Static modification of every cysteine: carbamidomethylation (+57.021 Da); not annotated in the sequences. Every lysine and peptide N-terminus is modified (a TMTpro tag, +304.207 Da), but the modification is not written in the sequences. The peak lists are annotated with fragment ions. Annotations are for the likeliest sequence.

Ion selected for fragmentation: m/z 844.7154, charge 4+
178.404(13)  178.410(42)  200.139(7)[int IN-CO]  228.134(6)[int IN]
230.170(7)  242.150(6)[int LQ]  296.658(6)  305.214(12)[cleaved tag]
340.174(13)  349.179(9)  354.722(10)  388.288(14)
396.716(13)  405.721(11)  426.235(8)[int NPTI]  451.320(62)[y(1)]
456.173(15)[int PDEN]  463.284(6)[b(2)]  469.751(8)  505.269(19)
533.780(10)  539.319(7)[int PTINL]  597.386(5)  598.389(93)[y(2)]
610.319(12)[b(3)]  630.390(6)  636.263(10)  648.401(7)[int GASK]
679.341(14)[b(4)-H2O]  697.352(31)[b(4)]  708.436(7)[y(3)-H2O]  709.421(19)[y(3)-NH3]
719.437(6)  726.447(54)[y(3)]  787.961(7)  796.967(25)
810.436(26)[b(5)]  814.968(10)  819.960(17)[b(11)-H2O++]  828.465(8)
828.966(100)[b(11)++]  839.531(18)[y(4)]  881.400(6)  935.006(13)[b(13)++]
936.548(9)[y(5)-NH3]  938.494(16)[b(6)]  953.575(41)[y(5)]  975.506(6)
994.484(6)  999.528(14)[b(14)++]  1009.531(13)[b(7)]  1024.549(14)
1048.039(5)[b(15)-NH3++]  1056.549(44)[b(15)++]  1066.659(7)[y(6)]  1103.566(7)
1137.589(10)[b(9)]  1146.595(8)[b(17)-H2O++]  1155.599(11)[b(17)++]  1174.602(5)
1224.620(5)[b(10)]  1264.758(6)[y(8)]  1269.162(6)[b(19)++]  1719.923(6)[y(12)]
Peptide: GTM(+15.99)SLQAGASKPDENPTINLQFK, probability 99%
Mods: oxidation on M3 | Chemical formula: C129[13C]21H246N32[15N]6O46S | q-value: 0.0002 | From protein: AP-3 complex subunit mu-2 (AP3M2, P53677) | Protein positions: 356-378

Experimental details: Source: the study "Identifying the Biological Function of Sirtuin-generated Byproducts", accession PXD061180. Material from Homo sapiens was analysed. Sample conditions: strain: HCT116; material: cell lysate; extract: soluble fraction after 48-58 °C heat gradient; multiplexed treatments: water control, O-acetyl-ADP-ribose, ADP-ribose, nicotinamide, NAD, AMP (1 mM each). The protease used was trypsin. Fragment spectra were generated by HCD and measured on Orbitrap Fusion Lumos.